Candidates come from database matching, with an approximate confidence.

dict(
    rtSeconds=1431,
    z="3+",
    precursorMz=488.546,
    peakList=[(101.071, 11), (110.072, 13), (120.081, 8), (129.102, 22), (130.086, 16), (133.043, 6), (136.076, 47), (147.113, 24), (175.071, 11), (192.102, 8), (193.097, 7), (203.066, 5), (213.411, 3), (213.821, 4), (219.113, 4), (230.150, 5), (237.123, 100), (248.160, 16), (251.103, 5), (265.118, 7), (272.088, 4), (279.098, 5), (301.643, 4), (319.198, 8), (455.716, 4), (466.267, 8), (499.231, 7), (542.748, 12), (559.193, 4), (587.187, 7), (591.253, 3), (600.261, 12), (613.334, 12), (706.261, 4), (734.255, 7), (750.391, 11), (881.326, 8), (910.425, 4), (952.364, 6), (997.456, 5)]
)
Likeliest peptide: TYDSSC[Carbamidomethyl]HFFATK 99%
Modifications: carbamidomethylation on C6; Chemical formula: C65H90N16O21S; Residues the ladder does not order: T1-Y2
Peak annotations:
- 147.113: y1 +K
- 248.160: y2 +T
- 319.198: y3 +A
- 466.267: y4 +F
- 613.334: y5 +F
- 750.391: y6 +H
- 910.425: y7 +C[Carbamidomethyl]
- 455.716: y7++
- 997.456: y8 +S
- 499.231: y8++
- 542.748: y9++ +S
- 600.261: y10++ +D
- 265.118: b2 +TY
- 129.102: y1-H2O
- 130.086: y1-NH3
- 230.150: y2-H2O
- 591.253: y10-H2O++
- 237.123: a2
- 175.071: internal SS
- 203.066: internal DS
- 219.113: internal FA
- 251.103: internal YD-CO
- 279.098: internal YD
- 110.072: imm(H)
- 120.081: imm(F)
- 133.043: imm(C(cam))
- 136.076: imm(Y)

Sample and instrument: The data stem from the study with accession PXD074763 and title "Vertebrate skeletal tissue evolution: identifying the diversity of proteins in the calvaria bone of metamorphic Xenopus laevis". Source species: Xenopus laevis. Experimental condition: material: calvaria bone (frontoparietal); time: stage NF60 (metamorphic tadpole). Cleavage enzyme: trypsin. The mass spectrometer used was Q Exactive HF-X, with HCD as the fragmentation method.